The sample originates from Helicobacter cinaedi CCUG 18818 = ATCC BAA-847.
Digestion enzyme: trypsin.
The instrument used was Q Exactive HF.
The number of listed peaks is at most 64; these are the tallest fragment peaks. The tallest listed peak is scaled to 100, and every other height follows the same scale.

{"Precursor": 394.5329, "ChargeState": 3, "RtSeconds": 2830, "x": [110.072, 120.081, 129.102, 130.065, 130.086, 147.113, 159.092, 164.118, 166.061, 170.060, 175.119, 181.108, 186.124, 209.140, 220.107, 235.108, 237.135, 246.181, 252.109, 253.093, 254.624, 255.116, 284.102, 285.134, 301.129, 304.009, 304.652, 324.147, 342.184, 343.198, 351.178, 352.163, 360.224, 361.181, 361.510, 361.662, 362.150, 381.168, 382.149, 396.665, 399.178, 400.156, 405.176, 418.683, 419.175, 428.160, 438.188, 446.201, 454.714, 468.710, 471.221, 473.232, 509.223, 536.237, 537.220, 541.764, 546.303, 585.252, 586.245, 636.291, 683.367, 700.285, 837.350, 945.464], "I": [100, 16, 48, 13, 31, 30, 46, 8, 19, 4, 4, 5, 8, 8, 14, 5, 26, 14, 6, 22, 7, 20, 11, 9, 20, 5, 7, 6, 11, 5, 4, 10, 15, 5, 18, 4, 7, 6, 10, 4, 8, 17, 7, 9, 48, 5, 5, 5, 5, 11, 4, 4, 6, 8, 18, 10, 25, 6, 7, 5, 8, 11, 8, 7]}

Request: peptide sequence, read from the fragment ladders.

The precursor ion at m/z 394.5329 carries charge 3+, so its neutral mass is 1180.577 Da.

y series, read from the C-terminus, beginning at water plus a proton (19.018):
y1 147.113: +128.095 = K
y2 246.181: +99.068 = V
y3 360.224: +114.043 = N
y4 546.303: +186.079 = W
y5 683.367: +137.064 = H
y7 945.464: +262.097 = perhaps D + F, or M + M (order unknown)
Last y -> MH+ (whole peptide): 236.12 = perhaps H + V (order unknown)

b-ion ladder, read starting at the N-terminus, from a single proton (1.007):
b2 237.135: +236.128 = perhaps H + V (order unknown)
b3 352.163: +115.028 = perhaps D
b5 636.291: +284.128 = perhaps F + H (order unknown)

From b 352.163, y 683.367 and the neutral mass: 147.06 = F

Putting the steps together: <gap 236.128><gap 115.028>FHWNVK. This is not a full sequence.

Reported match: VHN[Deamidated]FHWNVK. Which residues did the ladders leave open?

VH accounts for the 236.128 gap (calc. 236.127).
N[Deamidated] accounts for the 115.028 gap (calc. 115.027).
Peptide mass: 1180.578 Da (calculated).

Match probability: 0.98
Assigned peaks:
imm. H	110.07
y(1)-H2O	129.10
imm. W	159.09
y(1)-NH3	130.09
y(1)	147.11
b(2)	237.14
y(4)	546.30
internal HN[Deamidated]	253.09
internal WN	301.13
internal HN[Deamidated]FH	537.22
y(8)³⁺	361.51
imm. F	120.08
y(3)	360.22
y(2)	246.18
y(5)²⁺	342.18
b(7)²⁺	468.71
b(3)	352.16
y(8)²⁺	541.76
internal FH	285.13
y(5)	683.37
a(2)	209.14
internal N[Deamidated]FHW	586.25
y(7)	945.46
internal HW	324.15
internal FHWN	585.25
internal HWN	438.19
b(5)	636.29
y(3)-NH3	343.20
y(7)²⁺	473.23